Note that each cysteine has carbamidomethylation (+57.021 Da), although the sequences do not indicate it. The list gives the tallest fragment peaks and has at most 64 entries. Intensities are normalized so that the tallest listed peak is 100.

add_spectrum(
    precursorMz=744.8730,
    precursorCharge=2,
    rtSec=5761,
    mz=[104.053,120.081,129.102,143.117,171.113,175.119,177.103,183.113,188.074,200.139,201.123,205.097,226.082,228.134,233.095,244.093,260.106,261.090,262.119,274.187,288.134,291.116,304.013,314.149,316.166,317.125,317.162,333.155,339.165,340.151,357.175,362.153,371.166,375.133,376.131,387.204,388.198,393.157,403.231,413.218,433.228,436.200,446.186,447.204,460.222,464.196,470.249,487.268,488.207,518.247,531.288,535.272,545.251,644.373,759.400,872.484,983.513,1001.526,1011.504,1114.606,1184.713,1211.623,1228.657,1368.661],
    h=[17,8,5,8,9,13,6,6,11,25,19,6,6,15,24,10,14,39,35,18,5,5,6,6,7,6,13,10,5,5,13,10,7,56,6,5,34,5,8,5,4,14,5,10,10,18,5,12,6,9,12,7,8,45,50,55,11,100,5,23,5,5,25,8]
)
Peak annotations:
m/z 104.053: Imm-M
m/z 175.119: y1
m/z 200.139: int. NI-28
m/z 226.082: int. EN-18
m/z 228.134: int. NI
m/z 233.095: a2
m/z 244.093: int. EN
m/z 261.090: b2
m/z 274.187: y2
m/z 339.165: int. ENI-18
m/z 357.175: int. ENI
m/z 375.133: b3
m/z 403.231: y3
m/z 531.288: y4
m/z 644.373: y5
m/z 759.400: y6
m/z 872.484: y7
m/z 983.513: y8-18
m/z 1001.526: y8
m/z 1114.606: y9
m/z 1211.623: y10-17
m/z 1228.657: y10
Peptide call: MENIEIDIQEVR
Assignment confidence: confident, 99%
Alternative assignments: none found
Mods: none
Bond coverage: 10 of 11
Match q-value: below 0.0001
Protein: Cell division protein FtsZ (ftsZ, A0AAI8QHS6)
Residues: 1-12
Organism: Helicobacter cinaedi
Stretches of unproven order: M1-E2

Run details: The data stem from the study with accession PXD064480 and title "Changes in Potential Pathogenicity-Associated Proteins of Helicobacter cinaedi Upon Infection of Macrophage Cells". Sample species: Helicobacter cinaedi CCUG 18818 = ATCC BAA-847. Proteome of Helicobacter cinaedi strain BAA-847 was profiled under standard culture conditions and after 24 h infection of M1-type macrophages derived from donor blood, to find proteins linked to pathogenicity and foam cell formation. Peptides were produced with trypsin as the protease. Analysis was carried out on Q Exactive HF.